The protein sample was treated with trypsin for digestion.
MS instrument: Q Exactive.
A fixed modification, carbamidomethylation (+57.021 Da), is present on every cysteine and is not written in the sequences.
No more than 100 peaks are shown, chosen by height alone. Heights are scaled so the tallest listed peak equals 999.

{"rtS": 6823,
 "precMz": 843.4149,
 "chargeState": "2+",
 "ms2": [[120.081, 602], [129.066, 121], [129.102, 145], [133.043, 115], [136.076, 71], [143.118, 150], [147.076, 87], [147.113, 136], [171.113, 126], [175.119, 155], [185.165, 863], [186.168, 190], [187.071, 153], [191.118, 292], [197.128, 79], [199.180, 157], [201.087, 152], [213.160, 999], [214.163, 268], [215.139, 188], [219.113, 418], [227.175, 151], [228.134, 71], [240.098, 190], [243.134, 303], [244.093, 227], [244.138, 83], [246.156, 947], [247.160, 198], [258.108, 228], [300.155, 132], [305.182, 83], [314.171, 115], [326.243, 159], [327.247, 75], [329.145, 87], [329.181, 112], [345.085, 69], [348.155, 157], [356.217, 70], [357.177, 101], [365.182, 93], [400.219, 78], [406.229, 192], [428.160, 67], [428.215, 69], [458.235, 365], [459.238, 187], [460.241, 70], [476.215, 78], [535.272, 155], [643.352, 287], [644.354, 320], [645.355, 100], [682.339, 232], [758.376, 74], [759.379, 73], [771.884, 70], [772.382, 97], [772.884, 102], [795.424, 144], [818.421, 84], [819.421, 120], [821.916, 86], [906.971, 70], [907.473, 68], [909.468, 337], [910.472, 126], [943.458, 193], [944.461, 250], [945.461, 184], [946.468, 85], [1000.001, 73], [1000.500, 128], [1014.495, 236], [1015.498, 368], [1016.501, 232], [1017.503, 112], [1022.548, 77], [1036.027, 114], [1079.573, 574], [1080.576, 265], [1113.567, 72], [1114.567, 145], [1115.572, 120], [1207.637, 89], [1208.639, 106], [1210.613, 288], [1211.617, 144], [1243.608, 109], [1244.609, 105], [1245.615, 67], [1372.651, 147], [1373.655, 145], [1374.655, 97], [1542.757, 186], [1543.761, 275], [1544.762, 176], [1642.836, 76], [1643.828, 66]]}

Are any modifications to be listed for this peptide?
Modifications to report: none.

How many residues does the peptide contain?
Length: 15 residues.

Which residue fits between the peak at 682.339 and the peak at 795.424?
The match is leucine or isoleucine (L/I): gap 113.085, residue mass 113.084.

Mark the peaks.
120.08	F immonium
129.10	y1-H2O
147.11	y1
191.12	a2
219.11	b2
305.18	y3
329.15	internal AEQ
348.16	b3
406.23	y4
476.22	b4
535.27	y5
682.34	y6
795.42	y7
909.47	y8
910.47	y8 13C
1022.55	y9
1079.57	y10
1080.58	y10 13C
1210.61	y11
1211.62	y11 13C

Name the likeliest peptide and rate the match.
{"FAEQMGINLFETSAK": "99%"}

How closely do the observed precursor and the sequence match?
The calculated value is m/z 843.4138, and the resulting error is +1.3 ppm.